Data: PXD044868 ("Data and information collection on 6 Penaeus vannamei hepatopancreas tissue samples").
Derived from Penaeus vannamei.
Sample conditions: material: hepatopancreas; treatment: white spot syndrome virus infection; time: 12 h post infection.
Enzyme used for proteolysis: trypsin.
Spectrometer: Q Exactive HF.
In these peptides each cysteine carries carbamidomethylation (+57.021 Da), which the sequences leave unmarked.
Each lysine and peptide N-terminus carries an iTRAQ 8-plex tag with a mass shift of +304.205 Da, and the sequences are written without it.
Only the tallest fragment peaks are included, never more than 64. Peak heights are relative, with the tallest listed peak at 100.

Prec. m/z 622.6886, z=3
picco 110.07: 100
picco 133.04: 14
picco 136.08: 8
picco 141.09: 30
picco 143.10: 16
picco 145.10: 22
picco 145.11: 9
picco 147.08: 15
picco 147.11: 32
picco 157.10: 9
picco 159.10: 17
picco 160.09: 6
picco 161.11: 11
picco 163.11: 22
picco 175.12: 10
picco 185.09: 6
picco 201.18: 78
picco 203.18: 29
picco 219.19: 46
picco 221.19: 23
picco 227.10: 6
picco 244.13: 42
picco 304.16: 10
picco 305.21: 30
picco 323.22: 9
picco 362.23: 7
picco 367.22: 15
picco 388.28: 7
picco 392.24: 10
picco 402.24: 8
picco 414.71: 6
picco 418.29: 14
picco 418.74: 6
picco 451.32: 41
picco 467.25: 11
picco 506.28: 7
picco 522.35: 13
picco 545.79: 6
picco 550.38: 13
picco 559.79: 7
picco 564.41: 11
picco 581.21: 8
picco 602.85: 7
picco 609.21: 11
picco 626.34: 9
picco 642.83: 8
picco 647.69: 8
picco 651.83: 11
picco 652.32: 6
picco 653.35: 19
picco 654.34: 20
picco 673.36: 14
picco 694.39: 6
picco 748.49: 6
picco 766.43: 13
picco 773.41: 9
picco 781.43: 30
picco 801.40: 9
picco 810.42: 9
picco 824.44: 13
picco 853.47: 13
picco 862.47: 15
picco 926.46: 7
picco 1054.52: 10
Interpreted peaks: 451.32 y1 +K; 564.41 y2 +I; 748.49 y4 +PS; 602.85 y9(2+); 418.29 b1 +L; 467.25 b5(2+); 559.79 b8(2+) +GGA; 651.83 b10(2+) +PS; 642.83 b10-18(2+)
Top hit: LEDRDGGAPSIK
Reliability: 90%
Modifications: only the fixed ones | Mass error: -1.5 ppm | Intensity explained: 11% | Backbone bonds with an ion: 6 of 11 | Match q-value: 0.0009 | Taxon: Penaeus vannamei | Residues whose order the peaks leave open: E2-D3, R4-D5, G6-A8, P9-S10